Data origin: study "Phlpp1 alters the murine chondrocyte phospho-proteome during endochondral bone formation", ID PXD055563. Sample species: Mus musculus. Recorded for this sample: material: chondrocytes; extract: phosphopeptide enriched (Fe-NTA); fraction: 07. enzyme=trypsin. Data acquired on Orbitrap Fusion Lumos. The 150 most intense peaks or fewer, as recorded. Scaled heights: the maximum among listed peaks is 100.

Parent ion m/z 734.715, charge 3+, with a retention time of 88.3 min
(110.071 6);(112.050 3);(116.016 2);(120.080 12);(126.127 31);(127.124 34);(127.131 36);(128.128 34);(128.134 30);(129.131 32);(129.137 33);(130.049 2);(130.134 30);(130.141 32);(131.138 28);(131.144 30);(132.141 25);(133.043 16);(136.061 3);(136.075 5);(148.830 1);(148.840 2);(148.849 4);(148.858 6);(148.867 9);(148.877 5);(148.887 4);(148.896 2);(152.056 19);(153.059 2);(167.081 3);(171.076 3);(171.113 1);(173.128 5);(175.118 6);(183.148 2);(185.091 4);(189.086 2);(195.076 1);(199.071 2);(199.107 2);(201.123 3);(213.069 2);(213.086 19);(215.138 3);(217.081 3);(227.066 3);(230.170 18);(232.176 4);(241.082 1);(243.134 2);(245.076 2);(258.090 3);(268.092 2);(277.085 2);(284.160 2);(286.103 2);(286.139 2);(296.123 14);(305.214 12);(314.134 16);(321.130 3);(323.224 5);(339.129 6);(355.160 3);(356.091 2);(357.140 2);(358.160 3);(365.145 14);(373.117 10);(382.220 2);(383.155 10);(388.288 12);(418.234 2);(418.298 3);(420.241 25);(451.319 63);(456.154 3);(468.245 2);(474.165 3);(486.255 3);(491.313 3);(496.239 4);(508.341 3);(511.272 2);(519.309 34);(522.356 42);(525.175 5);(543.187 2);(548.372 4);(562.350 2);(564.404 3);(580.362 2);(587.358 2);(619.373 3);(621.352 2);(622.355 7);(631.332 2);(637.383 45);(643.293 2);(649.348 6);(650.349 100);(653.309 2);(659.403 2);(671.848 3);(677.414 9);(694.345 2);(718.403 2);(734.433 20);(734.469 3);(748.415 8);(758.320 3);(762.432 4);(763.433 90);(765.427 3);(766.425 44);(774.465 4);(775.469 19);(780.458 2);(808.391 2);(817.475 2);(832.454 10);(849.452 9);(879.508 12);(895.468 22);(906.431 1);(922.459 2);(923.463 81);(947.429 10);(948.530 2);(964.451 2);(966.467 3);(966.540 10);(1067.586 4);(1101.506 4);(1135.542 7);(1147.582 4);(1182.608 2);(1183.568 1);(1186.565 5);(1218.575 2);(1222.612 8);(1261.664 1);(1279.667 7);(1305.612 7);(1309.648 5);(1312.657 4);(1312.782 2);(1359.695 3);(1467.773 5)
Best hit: [TMTpro]-DVMIC[Carbamidomethyl]PDTSLEDAK[TMTpro] 99%
Mods: a TMTpro tag on the N-terminus, carbamidomethylation on C5 and a TMTpro tag on K14
Elemental formula: C81[13C]14H158N18[15N]4O32S2
Share of listed intensity explained: 74%
Bond coverage: 13 of 13
Protein: Parkinson disease protein 7 homolog (Park7, Q99LX0)
Species: Mus musculus
Order taken from the database: none
Assignments: {"451.32": "y1", "522.36": "y2", "637.38": "y3", "766.43": "y4", "879.51": "y5", "966.54": "y6", "1067.59": "y7", "1182.61": "y8", "1279.67": "y9", "420.24": "b1", "519.31": "b2", "650.35": "b3", "763.43": "b4", "923.46": "b5", "1135.54": "b7", "619.37": "y3-H2O", "748.42": "y4-H2O", "948.53": "y6-H2O", "1261.66": "y9-H2O", "631.33": "y9-H2O++", "1218.58": "b8-H2O", "1305.61": "b9-H2O", "491.31": "a2", "622.36": "a3", "895.47": "a5", "171.08": "internal TS-H2O", "173.13": "internal SL-CO", "185.09": "internal PD-CO", "189.09": "internal TS", "199.07": "internal DT-H2O", "201.12": "internal SL", "213.09": "internal PD", "215.14": "internal LE-CO", "217.08": "internal DT", "227.07": "internal ED-H2O", "243.13": "internal LE", "245.08": "internal ED", "258.09": "internal C[Carbamidomethyl]P", "296.12": "internal PDT-H2O", "314.13": "internal PDT", "358.16": "internal LED", "373.12": "internal C[Carbamidomethyl]PD", "474.17": "internal C[Carbamidomethyl]PDT", "643.29": "internal PDTSLE", "133.04": "Imm-C(cam)", "305.21": "intact tag", "126.13": "reporter ion", "127.12": "reporter ion", "127.13": "reporter ion", "128.13": "reporter ion", "128.13": "reporter ion", "129.13": "reporter ion", "129.14": "reporter ion", "130.13": "reporter ion", "130.14": "reporter ion", "131.14": "reporter ion", "131.14": "reporter ion", "132.14": "reporter ion"}